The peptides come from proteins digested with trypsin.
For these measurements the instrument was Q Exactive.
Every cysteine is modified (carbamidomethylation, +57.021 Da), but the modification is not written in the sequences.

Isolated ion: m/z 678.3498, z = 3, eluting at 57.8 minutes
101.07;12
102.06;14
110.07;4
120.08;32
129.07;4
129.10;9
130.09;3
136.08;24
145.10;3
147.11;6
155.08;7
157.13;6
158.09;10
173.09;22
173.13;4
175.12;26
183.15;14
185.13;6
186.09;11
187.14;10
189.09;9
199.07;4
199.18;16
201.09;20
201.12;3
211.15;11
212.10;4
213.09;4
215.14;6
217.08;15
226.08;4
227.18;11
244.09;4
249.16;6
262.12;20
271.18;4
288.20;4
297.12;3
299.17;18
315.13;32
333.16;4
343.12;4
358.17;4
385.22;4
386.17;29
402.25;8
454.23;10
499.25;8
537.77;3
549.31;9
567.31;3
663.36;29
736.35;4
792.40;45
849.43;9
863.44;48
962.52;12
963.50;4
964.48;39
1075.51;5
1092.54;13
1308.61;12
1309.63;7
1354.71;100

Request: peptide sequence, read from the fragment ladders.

The precursor is at m/z 678.3498, its charge is 3+, and its neutral mass is 2032.028 Da.

y ions in order from the C-terminus, measured from water plus a proton (19.018):
y1 175.12: +156.10 = R
y2 288.20: +113.08 = L/I
y3 402.25: +114.05 = N
y4 549.31: +147.06 = F
y5 663.36: +114.05 = N
y6 792.40: +129.04 = E
y7 863.44: +71.04 = A
y8 964.48: +101.04 = T
y9 1092.54: +128.06 = Q
y11 1308.61: +216.07 = maybe D + T, or E + S; order not shown
What is left from the last y ion to MH+: 724.42 = an open gap

b ions in order from the N-terminus, measured from a proton (1.007):
b2 201.09: +200.08 = maybe A + E; order not shown
b3 315.13: +114.04 = N
b4 386.17: +71.04 = A
b5 499.25: +113.08 = L/I

From b 499.25, y 1308.61 and the neutral mass: 226.18 = possibly L/I + L/I

What the steps support is {200.08}NAL{226.18}{216.07}QTAENFNLR; they leave the rest open. I and L are not distinguished.

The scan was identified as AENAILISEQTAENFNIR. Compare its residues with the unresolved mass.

Gap 200.08 -> AE (200.080)
Gap 226.18 -> LI (226.168)
Gap 216.07 -> SE (216.075)
The peptide's calculated mass is 2032.023 Da.

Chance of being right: 99%
Peak assignments: 175.12 [y1] | 288.20 [y2] | 402.25 [y3] | 549.31 [y4] | 663.36 [y5] | 792.40 [y6] | 863.44 [y7] | 964.48 [y8] | 1092.54 [y9] | 1308.61 [y11] | 201.09 [b2] | 315.13 [b3] | 386.17 [b4] | 499.25 [b5] | 158.09 [y1-NH3] | 271.18 [y2-NH3] | 385.22 [y3-NH3] | 1075.51 [y9-NH3] | 537.77 [y9-H2O^2] | 297.12 [b3-H2O] | 173.09 [a2] | 358.17 [a4] | 157.13 [internal AI-CO] | 173.13 [internal IS-CO] | 185.13 [internal AI] | 186.09 [internal NA] | 189.09 [internal SE-CO] | 199.07 [internal SE-H2O] | 199.18 [internal IL-CO] | 201.12 [internal IS] | 217.08 [internal SE] | 226.08 [internal EN-H2O] | 227.18 [internal IL] | 244.09 [internal EN] | 262.12 [internal NF] | 299.17 [internal NAI] | 101.07 [imm(Q)] | 102.06 [imm(E)] | 120.08 [imm(F)]